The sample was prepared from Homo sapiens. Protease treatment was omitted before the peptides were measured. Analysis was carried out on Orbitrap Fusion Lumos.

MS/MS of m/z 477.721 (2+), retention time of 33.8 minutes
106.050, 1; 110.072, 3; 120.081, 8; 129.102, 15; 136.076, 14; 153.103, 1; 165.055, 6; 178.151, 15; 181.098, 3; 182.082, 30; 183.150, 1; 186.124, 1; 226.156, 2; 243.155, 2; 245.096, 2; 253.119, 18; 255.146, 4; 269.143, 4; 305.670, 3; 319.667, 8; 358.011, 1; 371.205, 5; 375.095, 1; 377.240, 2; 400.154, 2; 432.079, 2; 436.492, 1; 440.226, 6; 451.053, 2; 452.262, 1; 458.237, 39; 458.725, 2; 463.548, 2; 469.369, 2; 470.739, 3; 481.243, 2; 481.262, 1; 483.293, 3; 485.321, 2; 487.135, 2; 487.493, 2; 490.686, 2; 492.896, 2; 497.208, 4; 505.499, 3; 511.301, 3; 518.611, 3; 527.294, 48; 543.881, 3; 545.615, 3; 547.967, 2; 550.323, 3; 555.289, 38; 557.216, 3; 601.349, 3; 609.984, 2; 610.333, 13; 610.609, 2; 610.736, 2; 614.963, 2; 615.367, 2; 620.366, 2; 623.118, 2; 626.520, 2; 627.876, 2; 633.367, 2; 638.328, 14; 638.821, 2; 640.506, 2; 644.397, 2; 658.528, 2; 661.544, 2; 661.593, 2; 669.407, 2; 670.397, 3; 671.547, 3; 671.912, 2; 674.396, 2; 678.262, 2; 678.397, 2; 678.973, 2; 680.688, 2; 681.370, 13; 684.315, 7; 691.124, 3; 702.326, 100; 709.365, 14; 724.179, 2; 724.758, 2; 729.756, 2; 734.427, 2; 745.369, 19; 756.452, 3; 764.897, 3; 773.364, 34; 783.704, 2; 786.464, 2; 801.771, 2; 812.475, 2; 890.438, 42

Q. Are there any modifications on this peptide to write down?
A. Yes, modified as follows: oxidation on M6.

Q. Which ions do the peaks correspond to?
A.
ion	m/z
y(1)	182.082
y(2)	253.119
y(3)	400.154
y(4)	497.208
b(3)	371.205
b(4)	458.237
b(5)	555.289
b(6)	702.326
b(7)	773.364
b(4)-H2O	440.226
b(5)-H2O 2+	269.143
b(6)-CH4SO	638.328
b(6)-H2O	684.315
b(7)-CH4SO	709.365
a(5)	527.294
a(7)	745.369
internal-PM[Oxidation]	245.096
imm Y	136.076

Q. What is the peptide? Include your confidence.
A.
1) RVDSPM[Oxidation]AY [99%]